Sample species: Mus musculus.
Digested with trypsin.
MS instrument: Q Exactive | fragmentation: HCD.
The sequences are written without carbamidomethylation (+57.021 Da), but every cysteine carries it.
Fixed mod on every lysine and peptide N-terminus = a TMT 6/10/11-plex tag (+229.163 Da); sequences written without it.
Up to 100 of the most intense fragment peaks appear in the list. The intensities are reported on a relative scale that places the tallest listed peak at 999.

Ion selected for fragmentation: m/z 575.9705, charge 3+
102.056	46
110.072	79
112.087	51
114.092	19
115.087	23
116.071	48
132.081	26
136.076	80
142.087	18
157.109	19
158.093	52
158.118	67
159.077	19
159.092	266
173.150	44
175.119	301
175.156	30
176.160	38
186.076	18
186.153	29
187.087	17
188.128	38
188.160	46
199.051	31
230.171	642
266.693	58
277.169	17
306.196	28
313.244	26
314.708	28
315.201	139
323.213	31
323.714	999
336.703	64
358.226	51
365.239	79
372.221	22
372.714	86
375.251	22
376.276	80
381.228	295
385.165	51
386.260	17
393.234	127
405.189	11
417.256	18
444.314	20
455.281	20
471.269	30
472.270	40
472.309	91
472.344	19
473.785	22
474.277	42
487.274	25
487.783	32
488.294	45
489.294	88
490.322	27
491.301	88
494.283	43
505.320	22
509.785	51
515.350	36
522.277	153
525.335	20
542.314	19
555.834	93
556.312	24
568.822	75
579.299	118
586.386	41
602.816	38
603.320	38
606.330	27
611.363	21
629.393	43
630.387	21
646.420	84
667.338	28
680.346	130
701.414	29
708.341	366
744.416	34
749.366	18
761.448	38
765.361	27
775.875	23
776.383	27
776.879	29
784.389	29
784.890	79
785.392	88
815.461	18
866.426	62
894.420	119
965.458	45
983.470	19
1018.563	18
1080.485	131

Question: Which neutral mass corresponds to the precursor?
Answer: Applying (m/z − 1.00728) × 3 yields 1724.890 Da.

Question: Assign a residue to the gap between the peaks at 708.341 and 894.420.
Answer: The distance between the peaks is 186.079, which fits the residue mass of tryptophan (W), 186.079.

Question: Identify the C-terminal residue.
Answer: R (arginine).

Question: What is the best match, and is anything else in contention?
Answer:
  YEGEWAN[+0.9840]NKR, 99%

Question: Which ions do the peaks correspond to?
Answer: 323.714 = y3++, 230.171 = whole tag, 708.341 = b4, 175.119 = y1, 381.228 = y4++, 159.092 = imm W, 522.277 = b2, 315.201 = y3-NH3++, 1080.485 = b7, 680.346 = a4, 393.234 = b1, 894.420 = b5, 579.299 = b3, 472.309 = NK internal, 372.714 = y4-NH3++, 646.420 = y3, 136.076 = imm Y, 365.239 = a1, 866.426 = a5, 266.693 = y2++, 158.093 = y1-NH3, 112.087 = imm R-NH3, 509.785 = y6++, 102.056 = imm E, 965.458 = b6, 494.283 = a2, 629.393 = y3-NH3, 602.816 = y8++, 603.320 = y8++ M+1, 761.448 = y4, 515.350 = y2-NH3, 744.416 = y4-NH3, 667.338 = y9++, 444.314 = NK-CO internal, 157.109 = y1-H2O, 1018.563 = y6, 815.461 = y5-NH3

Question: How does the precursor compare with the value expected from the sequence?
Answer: Error in ppm: +0.5 (calculated m/z 575.9702).

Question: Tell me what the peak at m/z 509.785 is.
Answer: What appears at m/z 509.785 is y6++, namely the last 6 residues (WANNKR), charge 2+.

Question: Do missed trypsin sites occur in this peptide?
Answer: It contains 1, located after K9.

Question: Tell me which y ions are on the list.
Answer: y1, y2, y3, y4, y6, y8 and y9.